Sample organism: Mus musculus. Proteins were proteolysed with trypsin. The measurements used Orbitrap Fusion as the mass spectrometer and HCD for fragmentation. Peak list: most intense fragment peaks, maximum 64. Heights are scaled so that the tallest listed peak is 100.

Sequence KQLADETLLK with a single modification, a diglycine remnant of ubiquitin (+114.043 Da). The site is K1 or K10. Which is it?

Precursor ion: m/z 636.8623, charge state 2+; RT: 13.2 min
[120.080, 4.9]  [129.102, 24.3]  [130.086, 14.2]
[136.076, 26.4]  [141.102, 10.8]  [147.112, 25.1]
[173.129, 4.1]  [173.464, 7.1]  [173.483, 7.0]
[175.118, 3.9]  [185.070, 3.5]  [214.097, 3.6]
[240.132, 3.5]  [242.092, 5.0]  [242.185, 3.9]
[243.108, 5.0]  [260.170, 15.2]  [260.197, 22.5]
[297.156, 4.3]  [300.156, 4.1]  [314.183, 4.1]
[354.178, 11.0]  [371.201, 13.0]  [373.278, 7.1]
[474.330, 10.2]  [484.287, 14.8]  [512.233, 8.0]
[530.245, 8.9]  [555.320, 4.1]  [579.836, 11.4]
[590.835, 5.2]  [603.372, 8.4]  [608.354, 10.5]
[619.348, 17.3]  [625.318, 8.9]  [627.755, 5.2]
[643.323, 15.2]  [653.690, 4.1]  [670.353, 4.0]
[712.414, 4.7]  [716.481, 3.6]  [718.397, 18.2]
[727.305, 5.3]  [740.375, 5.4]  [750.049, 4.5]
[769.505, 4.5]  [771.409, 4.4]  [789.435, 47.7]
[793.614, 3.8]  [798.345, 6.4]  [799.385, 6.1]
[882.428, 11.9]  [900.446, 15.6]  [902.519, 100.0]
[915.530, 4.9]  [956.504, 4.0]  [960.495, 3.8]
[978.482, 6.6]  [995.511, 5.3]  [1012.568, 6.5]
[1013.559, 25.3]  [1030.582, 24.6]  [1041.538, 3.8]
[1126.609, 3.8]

The modification must be on K1, not on K10, to fit y1 at 147.112, y7 at 789.435 and y8 at 902.519. K1 carries the modification: K(+114.04)QLADETLLK.

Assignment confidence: firm
Fragment matches: 902.519 [y8] | 789.435 [y7] | 1013.559 [y9-NH3] | 147.112 [y1] | 1030.582 [y9] | 129.102 [y1-H2O] | 260.197 [y2] | 718.397 [y6] | 900.446 [b7] | 484.287 [b3] | 130.086 [y1-NH3] | 371.201 [b2] | 882.428 [b7-H2O] | 354.178 [b2-NH3] | 474.330 [y4] | 603.372 [y5] | 373.278 [y3] | 1012.568 [y9-H2O] | 799.385 [b6] | 995.511 [b8-H2O] | 555.320 [b4] | 300.156 [LAD internal] | 670.353 [b5] | 242.185 [y2-H2O] | 1126.609 [b9]